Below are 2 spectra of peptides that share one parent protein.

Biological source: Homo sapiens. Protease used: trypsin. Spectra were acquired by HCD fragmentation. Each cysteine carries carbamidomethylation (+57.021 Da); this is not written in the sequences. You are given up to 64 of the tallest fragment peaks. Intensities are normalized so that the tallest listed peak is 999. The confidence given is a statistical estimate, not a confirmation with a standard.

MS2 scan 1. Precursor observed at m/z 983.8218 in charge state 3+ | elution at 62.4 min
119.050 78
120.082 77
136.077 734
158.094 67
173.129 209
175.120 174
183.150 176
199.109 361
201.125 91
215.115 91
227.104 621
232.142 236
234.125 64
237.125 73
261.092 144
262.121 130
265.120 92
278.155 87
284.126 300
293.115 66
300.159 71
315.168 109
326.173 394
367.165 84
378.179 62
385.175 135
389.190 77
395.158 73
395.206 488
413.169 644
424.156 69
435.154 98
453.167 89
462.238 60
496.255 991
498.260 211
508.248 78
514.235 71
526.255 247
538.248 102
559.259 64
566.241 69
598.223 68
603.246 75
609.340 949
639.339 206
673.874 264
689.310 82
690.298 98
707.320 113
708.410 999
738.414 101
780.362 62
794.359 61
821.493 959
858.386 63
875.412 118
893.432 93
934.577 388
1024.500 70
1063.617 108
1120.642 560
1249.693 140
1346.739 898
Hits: {"SLNFNMSVSSMEYIPEGEILVITYGR": "99%"}
Marked peaks: {"imm F": 120.082, "imm Y": 136.077, "y1-17": 158.094, "a2": 173.129, "y1": 175.120, "internal PE-28": 199.109, "b2": 201.125, "y2-17": 215.115, "internal PE": 227.104, "y2": 232.142, "internal NF-28": 234.125, "internal TY-28": 237.125, "internal ME": 261.092, "internal NF": 262.121, "internal TY": 265.120, "internal PEG": 284.126, "internal EY": 293.115, "internal GEI": 300.159, "b3": 315.168, "y3-17": 378.179, "y3": 395.206, "internal PEGE": 413.169, "internal MEY": 424.156, "internal SSME": 435.154, "b4": 462.238, "y4": 496.255, "internal PEGEI": 526.255, "b5-17": 559.259, "y5": 609.340, "internal PEGEIL": 639.339, "y12^2+": 673.874, "b6-18": 689.310, "b6-17": 690.298, "b6": 707.320, "y6": 708.410, "b7": 794.359, "y7": 821.493, "b8-18": 875.412, "b8": 893.432, "y8": 934.577, "y9": 1063.617, "y10": 1120.642, "y11": 1249.693, "y12": 1346.739}

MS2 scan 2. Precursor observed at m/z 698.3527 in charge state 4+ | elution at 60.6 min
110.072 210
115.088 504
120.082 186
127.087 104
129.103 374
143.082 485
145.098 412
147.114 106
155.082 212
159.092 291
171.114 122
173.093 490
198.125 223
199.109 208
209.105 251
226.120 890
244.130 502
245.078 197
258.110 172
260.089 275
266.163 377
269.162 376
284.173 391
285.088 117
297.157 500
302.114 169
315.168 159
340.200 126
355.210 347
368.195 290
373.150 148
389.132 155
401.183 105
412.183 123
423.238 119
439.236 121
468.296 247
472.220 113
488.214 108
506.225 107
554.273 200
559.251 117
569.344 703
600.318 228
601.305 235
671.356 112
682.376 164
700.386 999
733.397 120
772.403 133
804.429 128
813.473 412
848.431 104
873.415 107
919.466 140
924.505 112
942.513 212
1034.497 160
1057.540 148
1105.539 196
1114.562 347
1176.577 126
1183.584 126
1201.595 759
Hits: {"AATAAADFTAKVWDAVSGDELMTLAHK": "99%"}
Marked peaks: {"imm H": 110.072, "a2": 115.088, "imm F": 120.082, "y1-18": 129.103, "b2": 143.082, "internal AT-28": 145.098, "y1": 147.114, "internal AT-18": 155.082, "imm W": 159.092, "internal AV": 171.114, "internal AT": 173.093, "internal AH": 209.105, "b3-18": 226.120, "b3": 244.130, "internal DE": 245.078, "internal AAD": 258.110, "internal SGD": 260.089, "y2-18": 266.163, "y2": 284.173, "b4-18": 297.157, "internal WD": 302.114, "b4": 315.168, "y3": 355.210, "b5-18": 368.195, "internal WDA": 373.150, "internal SGDE": 389.132, "internal VWD": 401.183, "internal TLAH": 423.238, "b6-18": 439.236, "y4": 468.296, "internal VWDA": 472.220, "y5": 569.344, "y11^2+": 601.305, "y6-18": 682.376, "y6": 700.386, "y7": 813.473, "b10-18": 873.415, "y8-18": 924.505, "y8": 942.513, "y9": 1057.540, "y10": 1114.562, "y11-18": 1183.584, "y11": 1201.595}

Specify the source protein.
Serine-threonine kinase receptor-associated protein (STRAP, Q9Y3F4).

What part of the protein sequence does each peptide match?
AATAAADFTAKVWDAVSGDELMTLAHK (74-100), SLNFNMSVSSMEYIPEGEILVITYGR (179-204).

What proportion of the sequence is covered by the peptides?
53/350 residues (15%).